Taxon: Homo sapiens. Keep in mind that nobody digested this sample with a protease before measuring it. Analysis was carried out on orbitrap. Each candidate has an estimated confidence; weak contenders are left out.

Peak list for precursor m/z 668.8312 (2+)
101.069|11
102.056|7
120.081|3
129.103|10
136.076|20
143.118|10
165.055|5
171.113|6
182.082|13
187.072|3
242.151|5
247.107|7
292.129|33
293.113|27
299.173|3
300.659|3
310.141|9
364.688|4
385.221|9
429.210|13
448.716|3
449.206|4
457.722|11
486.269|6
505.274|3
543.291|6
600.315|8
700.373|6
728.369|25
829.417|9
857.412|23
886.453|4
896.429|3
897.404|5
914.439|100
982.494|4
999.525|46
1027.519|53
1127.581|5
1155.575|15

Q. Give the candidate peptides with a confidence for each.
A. RLDTGGQEGLQY, 0.99

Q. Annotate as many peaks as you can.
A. 102.056 = immonium E | 136.076 = immonium Y | 143.118 = int. GL-CO | 171.113 = int. GL | 182.082 = y1 | 187.072 = int. EG | 242.151 = int. LQ | 292.129 = y2-H2O | 293.113 = y2-NH3 | 299.173 = int. GLQ | 300.659 = b6(2+) | 310.141 = y2 | 364.688 = b7(2+) | 385.221 = b3 | 429.210 = b8(2+) | 448.716 = b9-H2O(2+) | 449.206 = b9-NH3(2+) | 457.722 = b9(2+) | 486.269 = b4 | 543.291 = b5 | 600.315 = b6 | 700.373 = a7 | 728.369 = b7 | 829.417 = a8 | 857.412 = b8 | 896.429 = b9-H2O | 897.404 = b9-NH3 | 914.439 = b9 | 999.525 = a10 | 1027.519 = b10 | 1127.581 = a11 | 1155.575 = b11

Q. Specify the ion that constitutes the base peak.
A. m/z 914.439 is labelled b9, which refers to the first 9 residues (RLDTGGQEG), charge 1+.

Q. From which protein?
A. Nitric oxide synthase 3 (NOS3, P29474), residues 782 to 793.

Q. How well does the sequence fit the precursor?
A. A theoretical m/z of 668.8282 puts the error at +4.5 ppm.

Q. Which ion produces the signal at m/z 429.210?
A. The peak at m/z 429.210 is b8(2+): the first 8 residues (RLDTGGQE), charge 2+.